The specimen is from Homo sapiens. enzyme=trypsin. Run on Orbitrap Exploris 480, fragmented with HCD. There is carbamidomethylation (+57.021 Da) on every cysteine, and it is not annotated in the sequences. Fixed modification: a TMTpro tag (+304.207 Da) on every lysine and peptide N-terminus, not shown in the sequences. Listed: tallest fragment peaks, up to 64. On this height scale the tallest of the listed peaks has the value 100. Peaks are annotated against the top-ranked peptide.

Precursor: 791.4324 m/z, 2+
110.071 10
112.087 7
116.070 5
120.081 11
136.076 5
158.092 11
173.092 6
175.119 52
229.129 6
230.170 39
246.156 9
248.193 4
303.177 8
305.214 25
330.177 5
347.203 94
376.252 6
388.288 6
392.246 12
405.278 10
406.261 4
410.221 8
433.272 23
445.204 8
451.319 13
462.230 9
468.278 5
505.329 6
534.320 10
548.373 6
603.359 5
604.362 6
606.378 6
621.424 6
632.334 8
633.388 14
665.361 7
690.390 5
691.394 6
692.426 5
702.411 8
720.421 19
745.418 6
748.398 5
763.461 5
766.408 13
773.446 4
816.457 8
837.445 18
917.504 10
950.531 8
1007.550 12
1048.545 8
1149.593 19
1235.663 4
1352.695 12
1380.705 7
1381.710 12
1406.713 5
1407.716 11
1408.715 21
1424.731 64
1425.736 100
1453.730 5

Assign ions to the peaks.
[(175.12, "y1 +R"), (246.16, "y2 +A"), (347.20, "y3 +T"), (462.23, "y4 +D"), (632.33, "y6 +GI"), (745.42, "y7 +L"), (816.46, "y8 +A"), (917.50, "y9 +T"), (1048.55, "y10 +M"), (1149.59, "y11 +T"), (433.27, "b1 +Q"), (534.32, "b2 +T"), (665.36, "b3 +M"), (766.41, "b4 +T"), (837.45, "b5 +A"), (950.53, "b6 +L"), (1007.55, "b7 +G"), (1235.66, "b9 +ID"), (158.09, "y1-NH3"), (229.13, "y2-NH3"), (330.18, "y3-NH3"), (445.20, "y4-NH3"), (748.40, "b4-H2O"), (405.28, "a1"), (173.09, "internal TA"), (112.09, "immonium R-NH3"), (305.21, "whole tag")]

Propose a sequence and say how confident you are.
QTMTALGIDTAR
Chance of being right: 99%

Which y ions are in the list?
y1, y2, y3, y4, y6, y7, y8, y9, y10 and y11.

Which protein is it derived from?
Integrin alpha-1 (ITGA1, P56199), residues 247 to 258.

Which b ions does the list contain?
b1, b2, b3, b4, b5, b6, b7 and b9.